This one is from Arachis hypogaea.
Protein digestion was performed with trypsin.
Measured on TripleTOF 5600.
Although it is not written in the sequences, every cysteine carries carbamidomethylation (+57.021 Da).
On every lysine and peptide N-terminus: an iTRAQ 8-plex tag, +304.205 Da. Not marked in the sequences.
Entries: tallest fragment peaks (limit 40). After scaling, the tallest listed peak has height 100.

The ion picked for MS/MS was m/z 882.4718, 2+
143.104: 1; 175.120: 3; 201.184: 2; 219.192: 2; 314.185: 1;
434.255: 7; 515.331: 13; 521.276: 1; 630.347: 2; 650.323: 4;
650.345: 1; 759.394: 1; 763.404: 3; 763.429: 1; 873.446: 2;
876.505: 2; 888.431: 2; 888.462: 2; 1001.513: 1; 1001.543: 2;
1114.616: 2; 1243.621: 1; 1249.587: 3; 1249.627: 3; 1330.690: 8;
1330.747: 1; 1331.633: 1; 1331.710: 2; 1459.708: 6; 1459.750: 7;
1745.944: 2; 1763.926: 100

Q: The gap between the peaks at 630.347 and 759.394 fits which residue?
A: The two peaks differ by 129.047; this matches glutamate (E), residue mass 129.043.

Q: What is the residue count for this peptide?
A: 13 residues.

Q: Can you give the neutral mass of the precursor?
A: 1762.929 Da, where the mass equals 2 times (m/z − 1.00728).

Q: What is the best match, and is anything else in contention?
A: ESELIEEDALGVR - 0.99

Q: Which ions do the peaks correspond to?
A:
y1: 175.120
y3-NH3: 314.185
b1: 434.255
y5: 515.331
y6: 630.347
b3: 650.323
y7: 759.394
b4: 763.404
b5: 876.505
y8: 888.431
y9: 1001.513
y10: 1114.616
b8: 1249.627
y12: 1330.690
prec: 1763.926